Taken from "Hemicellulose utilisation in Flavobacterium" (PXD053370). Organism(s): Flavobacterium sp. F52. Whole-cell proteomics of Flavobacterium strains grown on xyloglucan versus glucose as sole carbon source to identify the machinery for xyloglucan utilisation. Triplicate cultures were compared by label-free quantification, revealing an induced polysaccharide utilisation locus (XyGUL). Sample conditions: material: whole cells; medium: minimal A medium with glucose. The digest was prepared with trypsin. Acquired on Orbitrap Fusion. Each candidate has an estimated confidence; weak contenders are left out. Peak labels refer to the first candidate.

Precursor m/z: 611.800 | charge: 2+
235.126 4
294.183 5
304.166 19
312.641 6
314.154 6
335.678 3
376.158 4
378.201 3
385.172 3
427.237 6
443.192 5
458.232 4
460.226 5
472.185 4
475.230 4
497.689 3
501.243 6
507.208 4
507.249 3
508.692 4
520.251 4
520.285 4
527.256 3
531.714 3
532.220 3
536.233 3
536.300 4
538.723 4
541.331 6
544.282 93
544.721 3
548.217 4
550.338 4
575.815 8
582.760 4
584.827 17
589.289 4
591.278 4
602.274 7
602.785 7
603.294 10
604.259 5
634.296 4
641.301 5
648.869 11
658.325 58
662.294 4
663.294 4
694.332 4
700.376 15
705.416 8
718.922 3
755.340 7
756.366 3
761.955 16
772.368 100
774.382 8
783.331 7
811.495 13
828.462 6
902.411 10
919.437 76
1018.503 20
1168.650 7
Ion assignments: 544.282: y(5), 658.325: y(6), 772.368: y(7), 919.437: y(8), 460.226: y(8)²⁺, 1018.503: y(9), 304.166: b(3), 527.256: y(5)-NH3, 641.301: y(6)-NH3, 755.340: y(7)-NH3, 902.411: y(8)-NH3, 501.243: y(9)-NH3²⁺, 662.294: b(6)-NH3, 376.158: internal FNN, 475.230: internal VFNN
Possible peptides:
1. GFVFNNPNASR: 0.99
PTMs: none | Intensity explained: 59% | Order not fixed by the main ion series: G1-F2, P7-R11